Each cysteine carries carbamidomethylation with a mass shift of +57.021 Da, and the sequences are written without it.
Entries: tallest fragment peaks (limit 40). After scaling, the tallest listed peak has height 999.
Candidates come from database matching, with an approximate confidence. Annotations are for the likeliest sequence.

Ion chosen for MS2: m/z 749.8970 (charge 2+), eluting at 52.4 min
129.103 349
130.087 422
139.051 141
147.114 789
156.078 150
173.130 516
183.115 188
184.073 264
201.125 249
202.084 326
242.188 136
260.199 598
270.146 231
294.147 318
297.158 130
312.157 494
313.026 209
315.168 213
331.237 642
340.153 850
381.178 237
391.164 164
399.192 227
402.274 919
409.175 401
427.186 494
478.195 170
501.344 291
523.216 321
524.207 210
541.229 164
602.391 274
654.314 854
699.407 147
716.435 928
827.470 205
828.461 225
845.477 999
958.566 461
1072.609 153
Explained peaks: 129.103 y1-H2O, 130.087 y1-NH3, 147.114 y1, 173.130 int LS-CO, 183.115 int LS-H2O, 184.073 int SN-H2O, 201.125 int LS, 202.084 int SN, 242.188 y2-H2O, 260.199 y2, 297.158 int LSN-H2O, 312.157 a3, 315.168 int LSN, 331.237 y3, 340.153 b3, 399.192 a4, 402.274 y4, 409.175 b4-H2O, 427.186 b4, 501.344 y5, 523.216 b5-H2O, 524.207 b5-NH3, 541.229 b5, 602.391 y6, 654.314 b6, 699.407 y7-NH3, 716.435 y7, 827.470 y8-H2O, 845.477 y8, 958.566 y9, 1072.609 y10
Sequence: [Gln->pyro-Glu]-QDLSNLENTVAALK - 99%
Elemental formula: C64H107N17O24
Explained intensity: 88%
Source protein: Leucine zipper transcription factor-like protein 1 (LZTFL1, Q9NQ48)
Protein positions: 206-219
Protein's organism: Homo sapiens

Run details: Taxon: Homo sapiens. MS2 fragmentation method: HCD.